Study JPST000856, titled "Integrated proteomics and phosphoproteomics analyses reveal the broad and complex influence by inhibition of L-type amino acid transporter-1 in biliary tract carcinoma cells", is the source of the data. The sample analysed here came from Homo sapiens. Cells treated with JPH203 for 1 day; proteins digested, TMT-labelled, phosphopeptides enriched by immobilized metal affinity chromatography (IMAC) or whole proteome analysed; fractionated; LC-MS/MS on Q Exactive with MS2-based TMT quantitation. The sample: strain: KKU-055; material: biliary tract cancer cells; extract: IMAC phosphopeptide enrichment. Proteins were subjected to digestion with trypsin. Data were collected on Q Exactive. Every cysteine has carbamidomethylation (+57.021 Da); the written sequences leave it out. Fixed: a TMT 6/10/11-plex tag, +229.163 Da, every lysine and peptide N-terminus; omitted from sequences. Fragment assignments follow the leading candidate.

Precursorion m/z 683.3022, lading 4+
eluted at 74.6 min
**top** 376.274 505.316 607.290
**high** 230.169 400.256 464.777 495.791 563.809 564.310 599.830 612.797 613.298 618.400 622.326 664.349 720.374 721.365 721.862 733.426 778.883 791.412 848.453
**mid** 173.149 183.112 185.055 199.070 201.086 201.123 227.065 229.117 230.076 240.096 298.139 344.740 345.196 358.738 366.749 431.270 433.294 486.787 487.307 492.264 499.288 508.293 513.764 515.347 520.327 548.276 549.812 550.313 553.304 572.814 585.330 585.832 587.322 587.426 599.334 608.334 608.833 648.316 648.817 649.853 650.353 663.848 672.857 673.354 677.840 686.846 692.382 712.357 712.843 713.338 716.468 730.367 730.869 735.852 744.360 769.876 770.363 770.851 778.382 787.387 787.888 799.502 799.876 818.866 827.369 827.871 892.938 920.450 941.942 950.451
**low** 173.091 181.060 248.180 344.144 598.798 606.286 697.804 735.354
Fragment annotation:
y1: 376.274
y4^2: 366.749
y5^2: 431.270
y6^2: 495.791
y7^2: 553.304
b1: 345.196
b2: 492.264
b3: 607.290
b4: 720.374
b5: 791.412
b6: 920.450
y2-NH3: 515.347
y6-H2O^2: 486.787
a4: 692.382
whole tag: 230.169
Likeliest peptide: DFDIAEQNES(ph)S(ph)DEESLRK
Certainty: 0.99
Chemical formula: C102[13C]8H176N26[15N]2O48P2 | Theoretical neutral mass: 2729.1876 Da | Matched intensity: 29% | Backbone bonds with an ion: 11 of 17 | Protein: DnaJ homolog subfamily C member 1 (DNAJC1, Q96KC8) | Measured neutral mass: 2729.180 Da | Order not fixed by the main ion series: Q7-S11, S15-R17